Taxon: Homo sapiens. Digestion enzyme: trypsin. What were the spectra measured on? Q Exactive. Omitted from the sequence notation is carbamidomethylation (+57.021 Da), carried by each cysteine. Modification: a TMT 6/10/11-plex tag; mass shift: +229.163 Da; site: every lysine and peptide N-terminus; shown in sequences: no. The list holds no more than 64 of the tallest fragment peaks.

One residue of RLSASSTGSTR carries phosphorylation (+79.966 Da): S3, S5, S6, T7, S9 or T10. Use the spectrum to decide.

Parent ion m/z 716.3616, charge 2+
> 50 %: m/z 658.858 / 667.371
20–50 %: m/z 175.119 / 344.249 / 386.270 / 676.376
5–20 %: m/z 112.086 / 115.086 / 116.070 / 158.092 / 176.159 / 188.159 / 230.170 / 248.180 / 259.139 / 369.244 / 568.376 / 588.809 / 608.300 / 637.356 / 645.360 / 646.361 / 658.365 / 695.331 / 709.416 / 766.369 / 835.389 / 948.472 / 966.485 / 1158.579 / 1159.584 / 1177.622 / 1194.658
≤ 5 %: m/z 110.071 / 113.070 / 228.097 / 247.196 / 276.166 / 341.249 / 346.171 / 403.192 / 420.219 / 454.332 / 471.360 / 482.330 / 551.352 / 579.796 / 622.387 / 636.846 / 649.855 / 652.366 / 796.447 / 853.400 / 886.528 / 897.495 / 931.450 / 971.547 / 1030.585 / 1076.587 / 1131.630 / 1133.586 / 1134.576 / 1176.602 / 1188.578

S3 fits y7 at 695.331 and y8 at 766.369; the alternative, S5, fails to. Supporting ion data: y6 at 608.300, y7 at 695.331 and y8 at 766.369. Fit: S3, not S6. When tested against y6 at 608.300, y7 at 695.331 and y8 at 766.369, the placement at S3 holds and the placement at T7 does not. It sits on S3: RLS[Phospho]ASSTGSTR.

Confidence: 0.99
Fragment matches: precursor-H3PO4 2+ = 667.371 | y1 = 175.119 | b1 = 386.270 | y10-H3PO4 = 948.472 | tag ion = 230.170 | y9-H3PO4 = 835.389 | y8 = 766.369 | y1-NH3 = 158.092 | b3-H3PO4 = 568.376 | y2-NH3 = 259.139 | immonium R-NH3 = 112.086 | y7 = 695.331 | y6 = 608.300 | a2 = 471.360 | y2 = 276.166 | b2-NH3 = 482.330 | y3-NH3 = 346.171 | b8-H3PO4 = 971.547 | y4-NH3 = 403.192 | y4 = 420.219